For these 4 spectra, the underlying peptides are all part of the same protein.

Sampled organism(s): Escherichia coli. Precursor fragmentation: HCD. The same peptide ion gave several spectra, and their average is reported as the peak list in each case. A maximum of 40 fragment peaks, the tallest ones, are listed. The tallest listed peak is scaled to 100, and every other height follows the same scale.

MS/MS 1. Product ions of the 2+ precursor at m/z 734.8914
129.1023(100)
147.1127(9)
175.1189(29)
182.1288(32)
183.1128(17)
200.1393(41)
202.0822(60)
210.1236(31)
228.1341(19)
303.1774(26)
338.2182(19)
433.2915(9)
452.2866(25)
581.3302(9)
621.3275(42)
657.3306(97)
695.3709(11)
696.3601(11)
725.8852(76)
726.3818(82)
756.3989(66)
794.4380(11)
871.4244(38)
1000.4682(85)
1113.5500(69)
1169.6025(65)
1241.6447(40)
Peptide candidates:
1. QVKIEDVPQEQR - 99%
Assignments:
175.12	y1 +R
303.18	y2 +Q
657.33	y5 +PQE
756.40	y6 +V
871.42	y7 +D
1000.47	y8 +E
1113.55	y9 +I
1241.64	y10 +K
621.33	y10²⁺
228.13	b2 +QV
210.12	b2-H2O
338.22	b3-H2O
452.29	b4-NH3
581.33	b5-NH3
695.37	b6-H2O
696.36	b6-NH3
794.44	b7-H2O
200.14	a2
725.89	precursor-H2O²⁺
726.38	precursor-NH3²⁺

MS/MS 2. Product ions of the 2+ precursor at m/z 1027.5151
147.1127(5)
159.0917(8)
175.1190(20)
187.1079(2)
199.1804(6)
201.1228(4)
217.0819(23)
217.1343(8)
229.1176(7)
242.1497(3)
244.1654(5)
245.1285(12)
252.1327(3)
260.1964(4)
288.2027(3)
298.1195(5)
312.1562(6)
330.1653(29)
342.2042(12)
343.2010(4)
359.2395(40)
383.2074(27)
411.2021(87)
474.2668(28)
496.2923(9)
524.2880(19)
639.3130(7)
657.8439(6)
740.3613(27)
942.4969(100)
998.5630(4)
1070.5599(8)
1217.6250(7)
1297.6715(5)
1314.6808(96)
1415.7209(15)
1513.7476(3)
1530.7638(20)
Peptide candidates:
1. Q[Gln->pyro-Glu]WIIDTPFQPELEN[Deamidated]AIR - 99%
Assignments:
175.12	y1 +R
288.20	y2 +I
359.24	y3 +A
474.27	y4 +N[Deamidated]
942.50	y8
1070.56	y9 +Q
1217.63	y10 +F
1314.68	y11 +P
657.84	y11²⁺
1415.72	y12 +T
1530.76	y13 +D
298.12	b2 +Q[Gln->pyro-Glu]W
411.20	b3 +I
524.29	b4 +I
639.31	b5 +D
740.36	b6 +T
1297.67	y11-NH3
1513.75	y13-NH3
383.21	a3
496.29	a4
201.12	ID-CO internal
217.08	DT internal
217.13	PF-CO internal
229.12	ID internal
245.13	PF internal
312.16	IDT-H2O internal
330.17	IDT internal
342.20	IID internal
159.09	immonium W

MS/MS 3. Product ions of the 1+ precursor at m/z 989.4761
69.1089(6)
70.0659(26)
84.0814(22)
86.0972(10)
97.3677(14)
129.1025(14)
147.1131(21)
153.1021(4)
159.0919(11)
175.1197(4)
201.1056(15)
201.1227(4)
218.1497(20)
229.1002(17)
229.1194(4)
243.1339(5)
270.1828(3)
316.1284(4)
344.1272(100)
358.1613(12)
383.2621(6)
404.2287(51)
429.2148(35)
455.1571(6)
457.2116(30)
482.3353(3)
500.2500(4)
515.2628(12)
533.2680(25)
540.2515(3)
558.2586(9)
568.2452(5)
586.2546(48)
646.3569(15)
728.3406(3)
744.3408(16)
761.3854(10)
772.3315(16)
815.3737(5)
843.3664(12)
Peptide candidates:
1. PMDIEWAK - 99%
Assignments:
147.11	y1 +K
218.15	y2 +A
404.23	y3 +W
533.27	y4 +E
646.36	y5 +I
761.39	y6 +D
229.10	b2 +PM
344.13	b3 +D
457.21	b4 +I
586.25	b5 +E
772.33	b6 +W
843.37	b7 +A
129.10	y1-H2O
515.26	y4-H2O
568.25	b5-H2O
201.11	a2
316.13	a3
429.21	a4
558.26	a5
744.34	a6
815.37	a7
201.12	DI-CO internal
229.12	DI internal
243.13	IE internal
358.16	DIE internal
500.25	IEWA internal
70.07	immonium P
84.08	immonium K-NH3
86.10	immonium L/I
159.09	immonium W

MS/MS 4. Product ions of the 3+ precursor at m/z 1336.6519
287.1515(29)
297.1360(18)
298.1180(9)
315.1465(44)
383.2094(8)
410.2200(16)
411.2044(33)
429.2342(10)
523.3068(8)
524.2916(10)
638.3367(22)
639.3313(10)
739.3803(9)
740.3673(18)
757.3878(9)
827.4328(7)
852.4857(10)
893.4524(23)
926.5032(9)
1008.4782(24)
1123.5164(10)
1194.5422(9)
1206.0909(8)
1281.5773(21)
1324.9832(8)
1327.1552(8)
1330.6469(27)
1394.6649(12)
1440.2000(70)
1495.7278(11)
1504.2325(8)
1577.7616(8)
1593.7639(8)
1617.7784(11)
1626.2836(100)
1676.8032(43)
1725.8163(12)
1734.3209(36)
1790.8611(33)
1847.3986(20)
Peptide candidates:
1. QWIIDTPFQPELENAIREAYAQLSADDENASFAVR - 99%
Assignments:
893.45	y8
1008.48	y9 +D
1123.52	y10 +D
1194.54	y11 +A
1281.58	y12 +S
1394.66	y13 +L
1593.76	y15 +AQ
1206.09	y22²⁺
1327.16	y24²⁺ +LE
1440.20	y26²⁺ +PE
1504.23	y27²⁺ +Q
1577.76	y28²⁺ +F
1626.28	y29²⁺ +P
1676.80	y30²⁺ +T
1734.32	y31²⁺ +D
1790.86	y32²⁺ +I
1847.40	y33²⁺ +I
315.15	b2 +QW
757.39	b6
1495.73	y27-NH3²⁺
1617.78	y29-NH3²⁺
1725.82	y31-NH3²⁺
297.14	b2-H2O
298.12	b2-NH3
410.22	b3-H2O
411.20	b3-NH3
523.31	b4-H2O
524.29	b4-NH3
638.34	b5-H2O
739.38	b6-H2O
740.37	b6-NH3
287.15	a2
1330.65	precursor-H2O³⁺
639.33	b5-H2O 13C

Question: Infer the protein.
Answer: Phosphoenolpyruvate synthase (ppsA, P23538).

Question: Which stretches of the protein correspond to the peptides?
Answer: QWIIDTPFQPELENAIR (93-109), QWIIDTPFQPELENAIREAYAQLSADDENASFAVR (93-127), QVKIEDVPQEQR (278-289), PMDIEWAK (316-323).

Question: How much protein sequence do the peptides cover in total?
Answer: 55 of its 792 residues (7%).